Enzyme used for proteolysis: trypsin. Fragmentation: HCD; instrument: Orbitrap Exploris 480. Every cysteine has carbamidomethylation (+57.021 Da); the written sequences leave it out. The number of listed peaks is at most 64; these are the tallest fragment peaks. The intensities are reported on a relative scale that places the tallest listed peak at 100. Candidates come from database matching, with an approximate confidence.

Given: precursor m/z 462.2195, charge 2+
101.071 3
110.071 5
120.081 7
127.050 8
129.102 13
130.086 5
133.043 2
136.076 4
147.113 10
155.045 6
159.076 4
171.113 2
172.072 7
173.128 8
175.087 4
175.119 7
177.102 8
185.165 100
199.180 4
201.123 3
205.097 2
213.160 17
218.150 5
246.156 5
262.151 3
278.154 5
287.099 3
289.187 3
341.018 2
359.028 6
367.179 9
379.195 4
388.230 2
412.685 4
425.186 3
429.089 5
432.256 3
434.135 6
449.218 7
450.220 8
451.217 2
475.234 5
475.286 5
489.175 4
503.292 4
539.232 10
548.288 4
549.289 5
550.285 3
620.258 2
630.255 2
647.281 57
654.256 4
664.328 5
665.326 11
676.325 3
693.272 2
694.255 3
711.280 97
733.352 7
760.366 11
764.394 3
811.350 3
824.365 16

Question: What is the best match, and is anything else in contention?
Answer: VIGDNM(ox)MK
Est. probability: 95%
Next best: nothing close

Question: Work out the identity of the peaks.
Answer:
m/z 129.102: y1-H2O
m/z 130.086: y1-NH3
m/z 147.113: y1
m/z 171.113: int(IG)
m/z 185.165: a2
m/z 213.160: b2
m/z 278.154: y2
m/z 287.099: int(GDN)
m/z 412.685: y7++
m/z 425.186: y3
m/z 434.135: int(GDNM(ox))
m/z 475.234: y4-CH4SO
m/z 539.232: y4
m/z 647.281: y6-CH4SO
m/z 654.256: y5
m/z 693.272: y6-H2O
m/z 694.255: y6-NH3
m/z 711.280: y6
m/z 760.366: y7-CH4SO
m/z 824.365: y7

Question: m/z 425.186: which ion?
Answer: mz=425.186; ion=y3; description=the last 3 residues (MMK), charge 1+

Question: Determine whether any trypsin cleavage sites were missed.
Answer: Zero.

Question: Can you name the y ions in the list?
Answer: y1, y2, y3, y4, y5, y6 and y7.

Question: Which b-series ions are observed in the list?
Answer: b2.